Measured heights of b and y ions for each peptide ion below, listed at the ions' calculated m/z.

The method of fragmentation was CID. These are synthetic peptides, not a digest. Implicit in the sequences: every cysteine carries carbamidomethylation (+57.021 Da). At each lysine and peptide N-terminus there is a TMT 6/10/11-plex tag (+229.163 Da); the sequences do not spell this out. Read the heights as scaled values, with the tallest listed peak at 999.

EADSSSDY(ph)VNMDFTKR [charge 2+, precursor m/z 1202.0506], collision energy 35
	pico 359.213 intens. 50 (b1)
	pico 430.250 intens. 50 (b2)
	pico 532.377 intens. 50 (y2)
	pico 545.277 intens. 859 (b3)
	pico 620.339 intens. 20 (y8++)
	pico 632.309 intens. 80 (b4)
	pico 633.424 intens. 60 (y3)
	pico 719.341 intens. 60 (b5)
	pico 741.854 intens. 30 (y9++)
	pico 780.493 intens. 999 (y4)
	pico 806.373 intens. 50 (b6)
	pico 842.884 intens. 20 (y11++)
	pico 886.400 intens. 30 (y12++)
	pico 895.520 intens. 150 (y5)
	pico 921.400 intens. 789 (b7)
	pico 929.916 intens. 180 (y13++)
	pico 987.429 intens. 30 (y14++)
	pico 1022.948 intens. 80 (y15++)
	pico 1026.560 intens. 80 (y6)
	pico 1114.995 intens. 120 (b15++)
	pico 1140.603 intens. 220 (y7)
	pico 1164.430 intens. 90 (b8)
	pico 1239.672 intens. 90 (y8)
	pico 1263.498 intens. 90 (b9)
	pico 1377.541 intens. 60 (b10)
	pico 1482.701 intens. 380 (y9)
	pico 1508.581 intens. 80 (b11)
	pico 1597.728 intens. 30 (y10)
	pico 1623.608 intens. 430 (b12)
	pico 1684.760 intens. 80 (y11)
	pico 1770.677 intens. 30 (b13)
	pico 1771.792 intens. 30 (y12)
	pico 1858.824 intens. 310 (y13)
	pico 1973.851 intens. 20 (y14)

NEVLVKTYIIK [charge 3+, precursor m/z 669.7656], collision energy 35
	pico 344.213 intens. 187 (b1)
	pico 376.276 intens. 637 (y1)
	pico 433.781 intens. 66 (y5++)
	pico 473.256 intens. 615 (b2)
	pico 489.360 intens. 516 (y2)
	pico 571.371 intens. 560 (b6++)
	pico 572.324 intens. 351 (b3)
	pico 602.444 intens. 571 (y3)
	pico 612.410 intens. 758 (y6++)
	pico 621.895 intens. 680 (b7++)
	pico 661.944 intens. 439 (y7++)
	pico 685.408 intens. 241 (b4)
	pico 703.426 intens. 801 (b8++)
	pico 718.486 intens. 329 (y8++)
	pico 759.968 intens. 834 (b9++)
	pico 765.507 intens. 351 (y4)
	pico 768.020 intens. 999 (y9++)
	pico 784.477 intens. 154 (b5)
	pico 816.510 intens. 505 (b10++)
	pico 832.542 intens. 307 (y10++)
	pico 866.555 intens. 329 (y5)
	pico 1405.846 intens. 11 (b8)
	pico 1435.965 intens. 11 (y8)
	pico 1518.930 intens. 33 (b9)

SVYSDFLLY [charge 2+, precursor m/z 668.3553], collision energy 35
	pico 295.165 intens. 190 (y2)
	pico 555.318 intens. 95 (y4)
	pico 579.334 intens. 95 (b3)
	pico 928.461 intens. 238 (b6)
	pico 1041.545 intens. 999 (b7)
	pico 1154.630 intens. 95 (b8)

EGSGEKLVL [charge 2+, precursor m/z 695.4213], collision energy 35
	pico 359.213 intens. 70 (b1)
	pico 416.234 intens. 20 (b2)
	pico 503.266 intens. 30 (b3)
	pico 516.319 intens. 10 (y8++)
	pico 523.798 intens. 250 (b6++)
	pico 560.288 intens. 30 (b4)
	pico 580.340 intens. 749 (b7++)
	pico 629.874 intens. 999 (b8++)
	pico 689.330 intens. 60 (b5)
	pico 701.512 intens. 60 (y4)
	pico 830.555 intens. 10 (y5)
	pico 887.576 intens. 30 (y6)
	pico 974.608 intens. 20 (y7)
	pico 1031.630 intens. 110 (y8)

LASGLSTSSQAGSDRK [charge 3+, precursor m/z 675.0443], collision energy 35
	pico 266.692 intens. 644 (y2++)
	pico 343.254 intens. 354 (b1)
	pico 376.276 intens. 258 (y1)
	pico 396.232 intens. 48 (y5++)
	pico 414.291 intens. 274 (b2)
	pico 431.751 intens. 97 (y6++)
	pico 495.780 intens. 64 (y7++)
	pico 501.323 intens. 177 (b3)
	pico 532.377 intens. 258 (y2)
	pico 539.296 intens. 97 (y8++)
	pico 558.345 intens. 435 (b4)
	pico 582.812 intens. 81 (y9++)
	pico 633.336 intens. 145 (y10++)
	pico 647.404 intens. 97 (y3)
	pico 676.852 intens. 16 (y11++)
	pico 733.394 intens. 145 (y12++)
	pico 734.436 intens. 48 (y4)
	pico 758.461 intens. 210 (b6)
	pico 761.905 intens. 274 (y13++)
	pico 791.457 intens. 161 (y5)
	pico 805.421 intens. 838 (y14++)
	pico 824.429 intens. 193 (b15++)
	pico 840.939 intens. 999 (y15++)
	pico 859.509 intens. 97 (b7)
	pico 862.494 intens. 177 (y6)
	pico 946.541 intens. 97 (b8)
	pico 990.553 intens. 32 (y7)
	pico 1033.573 intens. 64 (b9)
	pico 1077.585 intens. 64 (y8)
	pico 1161.631 intens. 64 (b10)
	pico 1164.617 intens. 48 (y9)
	pico 1232.668 intens. 32 (b11)
	pico 1265.665 intens. 32 (y10)
	pico 1352.697 intens. 48 (y11)
	pico 1491.749 intens. 210 (b14)
	pico 1522.802 intens. 16 (y13)

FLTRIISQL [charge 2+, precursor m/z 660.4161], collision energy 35
	pico 260.160 intens. 33 (y2)
	pico 347.193 intens. 67 (y3)
	pico 374.239 intens. 366 (b4++)
	pico 377.239 intens. 366 (b1)
	pico 430.781 intens. 100 (b5++)
	pico 472.300 intens. 67 (y8++)
	pico 487.323 intens. 200 (b6++)
	pico 490.323 intens. 300 (b2)
	pico 530.839 intens. 333 (b7++)
	pico 573.361 intens. 100 (y5)
	pico 591.370 intens. 133 (b3)
	pico 594.869 intens. 999 (b8++)
	pico 729.462 intens. 133 (y6)
	pico 747.471 intens. 100 (b4)
	pico 830.509 intens. 366 (y7)
	pico 860.556 intens. 67 (b5)
	pico 943.594 intens. 566 (y8)
	pico 973.640 intens. 233 (b6)
	pico 1060.672 intens. 133 (b7)
	pico 1188.730 intens. 33 (b8)

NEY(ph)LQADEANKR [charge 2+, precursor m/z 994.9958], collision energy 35
	pico 344.213 intens. 40 (b1)
	pico 473.256 intens. 120 (b2)
	pico 516.785 intens. 20 (y7++)
	pico 532.377 intens. 70 (y2)
	pico 637.357 intens. 30 (y9++)
	pico 646.420 intens. 60 (y3)
	pico 716.285 intens. 80 (b3)
	pico 717.457 intens. 230 (y4)
	pico 758.872 intens. 40 (y10++)
	pico 823.393 intens. 10 (y11++)
	pico 829.369 intens. 220 (b4)
	pico 846.500 intens. 999 (y5)
	pico 907.940 intens. 140 (b11++)
	pico 957.428 intens. 170 (b5)
	pico 961.526 intens. 120 (y6)
	pico 1028.465 intens. 80 (b6)
	pico 1032.564 intens. 110 (y7)
	pico 1143.492 intens. 929 (b7)
	pico 1160.622 intens. 70 (y8)
	pico 1272.535 intens. 110 (b8)
	pico 1273.706 intens. 120 (y9)
	pico 1343.572 intens. 30 (b9)
	pico 1457.615 intens. 50 (b10)
	pico 1516.736 intens. 80 (y10)
	pico 1645.778 intens. 20 (y11)
	pico 1814.873 intens. 60 (b11)

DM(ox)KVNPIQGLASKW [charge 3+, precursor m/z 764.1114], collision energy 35
	pico 345.197 intens. 120 (b1)
	pico 474.783 intens. 80 (b4++)
	pico 531.805 intens. 559 (b5++)
	pico 562.355 intens. 160 (y2)
	pico 580.331 intens. 320 (b6++)
	pico 614.866 intens. 80 (y9++)
	pico 636.873 intens. 879 (b7++)
	pico 649.387 intens. 559 (y3)
	pico 700.902 intens. 759 (b8++)
	pico 720.424 intens. 639 (y4)
	pico 721.422 intens. 40 (y11++)
	pico 729.413 intens. 360 (b9++)
	pico 785.955 intens. 559 (b10++)
	pico 821.474 intens. 480 (b11++)
	pico 833.508 intens. 280 (y5)
	pico 864.990 intens. 120 (b12++)
	pico 890.530 intens. 999 (y6)
	pico 900.051 intens. 40 (y12++)
	pico 948.559 intens. 80 (b4)
	pico 973.569 intens. 160 (y13++)
	pico 1018.588 intens. 759 (y7)
	pico 1062.602 intens. 200 (b5)
	pico 1131.672 intens. 80 (y8)
	pico 1228.725 intens. 320 (y9)
	pico 1272.739 intens. 40 (b7)
	pico 1342.768 intens. 80 (y10)

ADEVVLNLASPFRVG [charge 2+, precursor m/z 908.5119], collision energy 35
	pico 301.207 intens. 90 (b1)
	pico 331.209 intens. 20 (y3)
	pico 416.234 intens. 749 (b2)
	pico 478.277 intens. 20 (y4)
	pico 545.277 intens. 649 (b3)
	pico 575.330 intens. 300 (y5)
	pico 644.345 intens. 649 (b4)
	pico 662.362 intens. 300 (y6)
	pico 733.399 intens. 290 (y7)
	pico 743.414 intens. 759 (b5)
	pico 821.462 intens. 999 (b13++)
	pico 846.483 intens. 240 (y8)
	pico 856.498 intens. 579 (b6)
	pico 870.996 intens. 210 (b14++)
	pico 960.526 intens. 410 (y9)
	pico 970.541 intens. 460 (b7)
	pico 1073.610 intens. 549 (y10)
	pico 1083.625 intens. 390 (b8)
	pico 1154.662 intens. 400 (b9)
	pico 1172.679 intens. 549 (y11)
	pico 1241.694 intens. 280 (b10)
	pico 1271.747 intens. 400 (y12)
	pico 1400.790 intens. 669 (y13)
	pico 1485.815 intens. 20 (b12)
	pico 1515.817 intens. 210 (y14)
	pico 1641.916 intens. 60 (b13)

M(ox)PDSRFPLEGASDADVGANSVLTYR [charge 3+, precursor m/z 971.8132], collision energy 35
	pico 589.285 intens. 148 (b3)
	pico 659.837 intens. 74 (b9++)
	pico 824.896 intens. 296 (b13++)
	pico 917.928 intens. 444 (b15++)
	pico 923.495 intens. 37 (y8)
	pico 980.516 intens. 111 (y9)
	pico 1079.584 intens. 259 (y10)
	pico 1163.077 intens. 999 (y22++)
	pico 1194.611 intens. 37 (y11)
	pico 1265.648 intens. 222 (y12)
	pico 1269.117 intens. 111 (y24++)
	pico 1595.766 intens. 74 (y16)

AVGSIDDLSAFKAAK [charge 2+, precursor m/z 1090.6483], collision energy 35
	pico 376.276 intens. 280 (y1)
	pico 400.276 intens. 100 (b2)
	pico 447.313 intens. 170 (y2)
	pico 457.297 intens. 100 (b3)
	pico 518.350 intens. 80 (y3)
	pico 544.329 intens. 160 (b4)
	pico 590.876 intens. 30 (y7++)
	pico 647.418 intens. 280 (y8++)
	pico 657.413 intens. 80 (b5)
	pico 704.932 intens. 380 (y9++)
	pico 762.445 intens. 100 (y10++)
	pico 772.440 intens. 649 (b6)
	pico 818.987 intens. 40 (y11++)
	pico 831.977 intens. 60 (b12++)
	pico 862.503 intens. 80 (y12++)
	pico 867.496 intens. 170 (b13++)
	pico 875.608 intens. 280 (y4)
	pico 887.467 intens. 999 (b7)
	pico 891.014 intens. 80 (y13++)
	pico 903.014 intens. 240 (b14++)
	pico 940.548 intens. 120 (y14++)
	pico 1000.551 intens. 230 (b8)
	pico 1022.676 intens. 230 (y5)
	pico 1093.713 intens. 30 (y6)
	pico 1158.620 intens. 90 (b10)
	pico 1180.745 intens. 300 (y7)
	pico 1293.829 intens. 799 (y8)
	pico 1305.689 intens. 90 (b11)
	pico 1408.856 intens. 529 (y9)
	pico 1523.883 intens. 190 (y10)
	pico 1636.967 intens. 60 (y11)
	pico 1662.947 intens. 90 (b12)
	pico 1724.000 intens. 110 (y12)
	pico 1733.984 intens. 60 (b13)
	pico 1781.021 intens. 150 (y13)
	pico 1805.021 intens. 120 (b14)
	pico 1880.089 intens. 70 (y14)

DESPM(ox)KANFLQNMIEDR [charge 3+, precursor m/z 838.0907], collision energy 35
	pico 345.197 intens. 250 (b1)
	pico 474.240 intens. 250 (b2)
	pico 804.429 intens. 250 (b10++)
	pico 868.458 intens. 250 (b11++)
	pico 1169.577 intens. 999 (b16++)

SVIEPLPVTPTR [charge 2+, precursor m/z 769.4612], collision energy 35
	pico 317.202 intens. 160 (b1)
	pico 373.219 intens. 50 (y3)
	pico 416.271 intens. 280 (b2)
	pico 474.267 intens. 40 (y4)
	pico 529.355 intens. 270 (b3)
	pico 658.397 intens. 829 (b4)
	pico 670.388 intens. 200 (y6)
	pico 755.450 intens. 60 (b5)
	pico 783.472 intens. 20 (y7)
	pico 868.534 intens. 300 (b6)
	pico 880.525 intens. 999 (y8)
	pico 965.587 intens. 20 (b7)
	pico 1009.568 intens. 290 (y9)
	pico 1064.655 intens. 120 (b8)
	pico 1122.652 intens. 340 (y10)
	pico 1165.703 intens. 130 (b9)
	pico 1221.720 intens. 150 (y11)
	pico 1363.803 intens. 40 (b11)

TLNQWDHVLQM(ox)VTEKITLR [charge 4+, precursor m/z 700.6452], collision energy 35
	pico 430.300 intens. 111 (y5++)
	pico 444.302 intens. 55 (b2)
	pico 494.821 intens. 55 (y6++)
	pico 545.345 intens. 111 (y7++)
	pico 558.345 intens. 111 (b3)
	pico 559.337 intens. 55 (y12+++)
	pico 562.788 intens. 721 (b7++)
	pico 594.879 intens. 111 (y8++)
	pico 605.024 intens. 555 (y13+++)
	pico 612.322 intens. 666 (b8++)
	pico 643.366 intens. 111 (y14+++)
	pico 668.864 intens. 389 (b9++)
	pico 686.403 intens. 333 (b4)
	pico 732.426 intens. 111 (y10++)
	pico 732.893 intens. 278 (b10++)
	pico 766.749 intens. 55 (b15+++)
	pico 788.968 intens. 999 (y11++)
	pico 804.443 intens. 55 (b16+++)
	pico 806.411 intens. 444 (b11++)
	pico 838.503 intens. 222 (y12++)
	pico 872.483 intens. 111 (b5)
	pico 875.821 intens. 111 (b18+++)
	pico 907.032 intens. 222 (y13++)
	pico 964.545 intens. 166 (y14++)
	pico 970.991 intens. 55 (b14++)
	pico 987.510 intens. 389 (b6)
	pico 988.635 intens. 222 (y6)